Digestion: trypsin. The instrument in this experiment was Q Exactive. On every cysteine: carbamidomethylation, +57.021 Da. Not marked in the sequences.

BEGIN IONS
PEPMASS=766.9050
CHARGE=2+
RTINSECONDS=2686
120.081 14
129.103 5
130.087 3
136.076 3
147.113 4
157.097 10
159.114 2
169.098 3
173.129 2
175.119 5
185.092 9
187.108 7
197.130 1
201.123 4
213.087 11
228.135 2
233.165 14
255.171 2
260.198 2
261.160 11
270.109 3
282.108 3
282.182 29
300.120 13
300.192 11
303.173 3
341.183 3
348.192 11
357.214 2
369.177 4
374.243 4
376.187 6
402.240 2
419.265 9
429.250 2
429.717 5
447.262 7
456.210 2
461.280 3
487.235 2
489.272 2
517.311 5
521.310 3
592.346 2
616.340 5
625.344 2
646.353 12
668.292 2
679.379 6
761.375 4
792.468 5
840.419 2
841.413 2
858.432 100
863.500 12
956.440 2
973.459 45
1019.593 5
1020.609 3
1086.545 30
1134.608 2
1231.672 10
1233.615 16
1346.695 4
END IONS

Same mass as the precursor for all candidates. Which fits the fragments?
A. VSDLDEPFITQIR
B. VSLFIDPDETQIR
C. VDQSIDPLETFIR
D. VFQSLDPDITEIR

B; VSLFIDPDETQIR. Matched fragment ions of the b and y series: 6 for A, 14 for B, 1 for C and 1 for D.

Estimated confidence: 0.99
Matched peaks: y1 +R = 175.119, y4 +TQI = 517.311, y5 +E = 646.353, y6 +D = 761.375, y7 +P = 858.432, y7++ = 429.717, y8 +D = 973.459, y8++ = 487.235, y9 +I = 1086.545, y10 +F = 1233.615, y11 +L = 1346.695, b2 +VS = 187.108, b3 +L = 300.192, b4 +F = 447.262, y7-H2O = 840.419, y7-NH3 = 841.413, y8-NH3 = 956.440, b2-H2O = 169.098, b3-H2O = 282.182, b4-H2O = 429.250, a2 = 159.114, a4 = 419.265, int. SL-CO = 173.129, int. DP-CO = 185.092, int. SL = 201.123, int. DP = 213.087, int. LF-CO = 233.165, int. LF = 261.160, int. SLF = 348.192, int. LFI = 374.243, int. FID = 376.187, int. SLFI = 461.280, int. LFID = 489.272, imm F = 120.081